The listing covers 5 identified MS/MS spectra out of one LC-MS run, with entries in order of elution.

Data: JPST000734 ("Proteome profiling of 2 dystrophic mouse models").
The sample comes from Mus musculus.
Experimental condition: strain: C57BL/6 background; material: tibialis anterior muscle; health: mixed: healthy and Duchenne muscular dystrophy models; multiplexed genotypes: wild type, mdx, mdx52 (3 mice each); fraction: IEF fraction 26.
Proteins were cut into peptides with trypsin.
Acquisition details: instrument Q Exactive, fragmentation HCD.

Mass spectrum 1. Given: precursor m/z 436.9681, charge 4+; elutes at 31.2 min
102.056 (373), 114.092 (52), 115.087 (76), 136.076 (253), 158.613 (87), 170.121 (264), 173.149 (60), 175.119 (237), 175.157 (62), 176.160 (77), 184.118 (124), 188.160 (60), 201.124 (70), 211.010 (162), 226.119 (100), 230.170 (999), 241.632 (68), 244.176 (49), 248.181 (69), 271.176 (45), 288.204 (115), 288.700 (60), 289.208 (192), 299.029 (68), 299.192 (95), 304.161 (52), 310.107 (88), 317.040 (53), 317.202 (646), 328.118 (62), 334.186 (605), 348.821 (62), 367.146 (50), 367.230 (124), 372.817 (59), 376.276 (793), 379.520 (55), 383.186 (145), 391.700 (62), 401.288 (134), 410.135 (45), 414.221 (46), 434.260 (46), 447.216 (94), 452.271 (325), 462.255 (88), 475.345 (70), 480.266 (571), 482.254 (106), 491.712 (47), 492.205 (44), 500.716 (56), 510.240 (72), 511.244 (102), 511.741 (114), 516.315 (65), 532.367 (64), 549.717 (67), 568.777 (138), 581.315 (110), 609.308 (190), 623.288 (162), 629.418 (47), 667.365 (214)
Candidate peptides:
#1 [TMT6plex]-SYEPQEDPGVK[TMT6plex] + a calcium ion in place of two protons (+37.947 Da) (site open) - 90%
Fragment assignments: 102.056 [imm(E)]; 136.076 [imm(Y)]; 226.119 [int. PQ]; 230.170 [cleaved tag]; 289.208 [a1]; 317.202 [b1]; 376.276 [y1]; 383.186 [y5-NH3++]; 391.700 [y5++]; 447.216 [y6-H2O++]; 452.271 [a2]; 462.255 [b2-H2O]; 475.345 [y2]; 480.266 [b2]; 511.244 [y7-H2O++]; 511.741 [y7-NH3++]; 532.367 [y3]; 568.777 [y8++]; 581.315 [a3]; 609.308 [b3]; 629.418 [y4]

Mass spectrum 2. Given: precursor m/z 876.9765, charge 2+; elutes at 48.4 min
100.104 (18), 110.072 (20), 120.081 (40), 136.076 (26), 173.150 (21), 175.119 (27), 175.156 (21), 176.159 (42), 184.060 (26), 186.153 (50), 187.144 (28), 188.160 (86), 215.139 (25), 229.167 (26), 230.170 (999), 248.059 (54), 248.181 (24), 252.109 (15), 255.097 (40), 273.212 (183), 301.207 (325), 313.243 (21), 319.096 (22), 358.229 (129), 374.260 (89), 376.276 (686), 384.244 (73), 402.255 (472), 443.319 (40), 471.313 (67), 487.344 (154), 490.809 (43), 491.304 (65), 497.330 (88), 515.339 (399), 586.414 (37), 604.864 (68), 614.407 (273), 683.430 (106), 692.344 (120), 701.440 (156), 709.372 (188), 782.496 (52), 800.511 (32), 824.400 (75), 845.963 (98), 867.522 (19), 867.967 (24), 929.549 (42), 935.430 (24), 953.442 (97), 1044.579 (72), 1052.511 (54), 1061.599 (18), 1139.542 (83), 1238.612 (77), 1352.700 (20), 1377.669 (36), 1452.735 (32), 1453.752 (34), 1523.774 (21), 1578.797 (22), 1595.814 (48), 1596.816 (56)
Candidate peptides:
#1 [TMT6plex]-ATIVSVEDW[Dioxidation]DK[TMT6plex] - 90%
PTMs: a TMT 6/10/11-plex tag on the N-terminus, dioxidation on W9 and a TMT 6/10/11-plex tag on K11
Theoretical neutral mass: 1751.9347 Da
Error: +2.1 ppm
Share of listed intensity explained: 80%
Bonds covered: 10 of 10
Fragment assignments: 187.144 [int. TI-CO]; 215.139 [int. TI]; 230.170 [cleaved tag]; 273.212 [a1]; 301.207 [b1]; 374.260 [a2]; 376.276 [y1]; 384.244 [b2-H2O]; 402.255 [b2]; 487.344 [a3]; 491.304 [y2]; 497.330 [b3-H2O]; 515.339 [b3]; 586.414 [a4]; 614.407 [b4]; 683.430 [b5-H2O]; 692.344 [y3-NH3]; 701.440 [b5]; 709.372 [y3]; 782.496 [b6-H2O]; 800.511 [b6]; 824.400 [y4]; 867.967 [parent-H2O++]; 929.549 [b7]; 935.430 [y5-H2O]; 953.442 [y5]; 1044.579 [b8]; 1052.511 [y6]; 1139.542 [y7]; 1238.612 [y8]; 1377.669 [b10]; 1452.735 [y10]

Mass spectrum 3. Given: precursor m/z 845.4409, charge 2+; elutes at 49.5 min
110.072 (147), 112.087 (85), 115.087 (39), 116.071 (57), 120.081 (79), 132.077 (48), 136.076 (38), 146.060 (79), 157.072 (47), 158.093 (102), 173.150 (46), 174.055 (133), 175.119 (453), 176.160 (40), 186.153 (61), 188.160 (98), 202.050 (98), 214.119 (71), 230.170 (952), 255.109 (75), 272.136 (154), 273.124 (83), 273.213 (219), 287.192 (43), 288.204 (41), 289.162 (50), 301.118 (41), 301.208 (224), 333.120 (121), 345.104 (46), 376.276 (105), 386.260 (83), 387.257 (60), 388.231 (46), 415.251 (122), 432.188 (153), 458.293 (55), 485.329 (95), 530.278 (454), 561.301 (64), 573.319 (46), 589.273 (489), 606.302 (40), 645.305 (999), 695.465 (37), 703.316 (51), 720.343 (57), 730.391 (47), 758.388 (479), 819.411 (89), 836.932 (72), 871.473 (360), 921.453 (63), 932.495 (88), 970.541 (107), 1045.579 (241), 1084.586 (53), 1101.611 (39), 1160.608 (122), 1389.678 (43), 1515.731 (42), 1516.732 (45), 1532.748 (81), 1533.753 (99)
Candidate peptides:
#1 [TMT6plex]-ANDDIIVNW[Dioxidation]VNR - 90%
PTMs: a TMT 6/10/11-plex tag on the N-terminus and dioxidation on W9
Theoretical neutral mass: 1688.8685 Da
Error: -0.7 ppm
Share of listed intensity explained: 76%
Bonds covered: 11 of 11
Fragment assignments: 112.087 [imm(R-NH3)]; 158.093 [y1-NH3]; 175.119 [y1]; 214.119 [int. VN]; 230.170 [cleaved tag]; 272.136 [y2-NH3]; 273.213 [a1]; 289.162 [y2]; 301.208 [b1]; 333.120 [int. NW[Dioxidation]]; 345.104 [int. NDD]; 387.257 [a2]; 388.231 [y3]; 415.251 [b2]; 432.188 [int. VNW[Dioxidation]]; 530.278 [b3]; 589.273 [y4-NH3]; 606.302 [y4]; 645.305 [b4]; 703.316 [y5-NH3]; 720.343 [y5]; 730.391 [a5]; 758.388 [b5]; 819.411 [y6]; 836.932 [parent-NH3++]; 871.473 [b6]; 932.495 [y7]; 970.541 [b7]; 1045.579 [y8]; 1084.586 [b8]; 1160.608 [y9]; 1389.678 [y11]

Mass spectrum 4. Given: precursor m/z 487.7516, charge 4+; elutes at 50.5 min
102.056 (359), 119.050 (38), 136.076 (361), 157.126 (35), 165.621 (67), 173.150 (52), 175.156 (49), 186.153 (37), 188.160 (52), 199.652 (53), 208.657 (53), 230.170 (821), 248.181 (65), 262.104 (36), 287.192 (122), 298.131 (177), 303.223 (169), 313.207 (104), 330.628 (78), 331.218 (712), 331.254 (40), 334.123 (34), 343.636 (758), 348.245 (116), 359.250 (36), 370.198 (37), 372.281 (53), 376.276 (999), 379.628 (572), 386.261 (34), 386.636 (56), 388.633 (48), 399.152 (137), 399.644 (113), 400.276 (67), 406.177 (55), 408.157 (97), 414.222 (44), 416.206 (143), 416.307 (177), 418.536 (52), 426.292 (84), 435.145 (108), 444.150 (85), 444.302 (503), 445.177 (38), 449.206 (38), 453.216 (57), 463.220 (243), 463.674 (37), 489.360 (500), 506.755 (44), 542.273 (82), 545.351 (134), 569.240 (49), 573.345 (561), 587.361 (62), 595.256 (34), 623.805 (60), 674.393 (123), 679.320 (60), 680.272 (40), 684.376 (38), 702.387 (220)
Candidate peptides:
#1 [TMT6plex]-TIEEYAIC[Carbamidomethyl]PDLK[TMT6plex] with a calcium ion in place of two protons (+37.947 Da); the site is not settled - 90%
Fragment assignments: 102.056 [imm(E)]; 136.076 [imm(Y)]; 230.170 [cleaved tag]; 303.223 [a1]; 331.218 [b1]; 359.250 [y1-NH3]; 370.198 [y4++]; 376.276 [y1]; 416.307 [a2]; 426.292 [b2-H2O]; 444.302 [b2]; 489.360 [y2]; 506.755 [y6++]; 542.273 [y7++]; 545.351 [a3]; 573.345 [b3]; 623.805 [y8++]; 674.393 [a4]; 679.320 [y9-H2O++]; 684.376 [b4-H2O]; 702.387 [b4]

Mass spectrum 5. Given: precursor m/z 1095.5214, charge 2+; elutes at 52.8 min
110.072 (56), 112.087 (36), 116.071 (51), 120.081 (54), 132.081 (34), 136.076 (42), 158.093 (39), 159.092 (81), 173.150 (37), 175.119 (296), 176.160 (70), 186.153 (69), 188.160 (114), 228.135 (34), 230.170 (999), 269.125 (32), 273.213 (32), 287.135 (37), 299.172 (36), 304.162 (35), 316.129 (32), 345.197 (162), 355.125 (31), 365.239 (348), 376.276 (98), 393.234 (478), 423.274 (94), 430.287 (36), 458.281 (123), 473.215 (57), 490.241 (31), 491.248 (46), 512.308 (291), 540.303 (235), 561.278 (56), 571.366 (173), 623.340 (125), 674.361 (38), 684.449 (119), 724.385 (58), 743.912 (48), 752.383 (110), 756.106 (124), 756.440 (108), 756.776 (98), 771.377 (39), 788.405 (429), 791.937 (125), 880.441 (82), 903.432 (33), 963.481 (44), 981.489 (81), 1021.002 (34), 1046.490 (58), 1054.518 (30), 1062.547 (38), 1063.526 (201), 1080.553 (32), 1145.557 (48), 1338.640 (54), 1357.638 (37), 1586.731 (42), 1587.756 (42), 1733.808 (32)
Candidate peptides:
#1 [TMT6plex]-YFM[Oxidation]EQTVE[Methyl]DNLAWER - 90%
PTMs: a TMT 6/10/11-plex tag on the N-terminus, oxidation on M3 and methylation on E8
Theoretical neutral mass: 2189.0302 Da
Error: -0.9 ppm
Share of listed intensity explained: 68%
Bonds covered: 11 of 14
Fragment assignments: 112.087 [imm(R-NH3)]; 120.081 [imm(F)]; 136.076 [imm(Y)]; 158.093 [y1-NH3]; 159.092 [imm(W)]; 175.119 [y1]; 228.135 [int. NL]; 230.170 [cleaved tag]; 287.135 [y2-NH3]; 299.172 [int. NLA]; 304.162 [y2]; 316.129 [int. WE]; 365.239 [a1]; 393.234 [b1]; 473.215 [y3-NH3]; 490.241 [y3]; 512.308 [a2]; 540.303 [b2]; 561.278 [y4]; 623.340 [b3-CH4SO]; 674.361 [y5]; 752.383 [b4-CH4SO]; 771.377 [y6-NH3]; 788.405 [y6]; 880.441 [b5-CH4SO]; 903.432 [y7]; 981.489 [b6-CH4SO]; 1046.490 [y8]; 1063.526 [parent-CH4SO++]; 1080.553 [b7-CH4SO]; 1145.557 [y9]; 1338.640 [b9-CH4SO]; 1357.638 [y11-NH3]; 1733.808 [y14-CH4SO]